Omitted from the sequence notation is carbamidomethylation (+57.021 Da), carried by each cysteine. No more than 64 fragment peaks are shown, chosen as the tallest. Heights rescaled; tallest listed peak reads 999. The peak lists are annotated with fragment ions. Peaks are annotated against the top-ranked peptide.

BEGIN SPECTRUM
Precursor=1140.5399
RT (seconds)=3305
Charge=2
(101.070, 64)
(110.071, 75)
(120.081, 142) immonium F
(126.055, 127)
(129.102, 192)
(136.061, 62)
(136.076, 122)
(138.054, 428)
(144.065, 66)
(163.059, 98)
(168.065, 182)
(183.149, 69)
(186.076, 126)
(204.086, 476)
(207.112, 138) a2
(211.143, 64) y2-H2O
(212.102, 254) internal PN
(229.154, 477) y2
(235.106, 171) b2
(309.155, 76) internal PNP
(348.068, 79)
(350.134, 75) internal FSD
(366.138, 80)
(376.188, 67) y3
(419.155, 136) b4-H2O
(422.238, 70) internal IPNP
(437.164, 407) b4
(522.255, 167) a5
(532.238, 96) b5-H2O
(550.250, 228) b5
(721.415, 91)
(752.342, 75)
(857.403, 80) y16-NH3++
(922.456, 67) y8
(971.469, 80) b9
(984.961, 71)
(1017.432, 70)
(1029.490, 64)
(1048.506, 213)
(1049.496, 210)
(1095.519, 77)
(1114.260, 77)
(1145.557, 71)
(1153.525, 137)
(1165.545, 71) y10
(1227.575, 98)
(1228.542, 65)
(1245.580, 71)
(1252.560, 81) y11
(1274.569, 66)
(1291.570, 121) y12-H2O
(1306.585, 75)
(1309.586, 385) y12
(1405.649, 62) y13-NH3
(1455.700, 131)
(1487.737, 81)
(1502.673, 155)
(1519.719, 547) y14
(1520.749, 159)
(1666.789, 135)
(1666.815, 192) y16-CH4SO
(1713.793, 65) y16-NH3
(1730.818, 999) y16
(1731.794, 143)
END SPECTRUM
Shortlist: {"SFSDIPNPIGSENSEKTTM[Oxidation]PL": "99%"}
Modified residues: oxidation on M19
Elemental formula: C97H154N24O37S
Theoretical neutral mass: 2279.0627 Da
Intensity explained: 54%
Cleavages seen: 10 of 20
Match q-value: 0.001
Source protein: Alpha-S1-casein (CSN1S1, P02662)
Organism: Bos taurus
Neutral mass: 2279.065 Da

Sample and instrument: The sample was obtained from Mus musculus. Sample conditions: extract: 80% acetonitrile supernatant, HLB solid phase extraction, reduced and alkylated peptides. The workflow contained no protease digestion step. Which instrument? Q Exactive.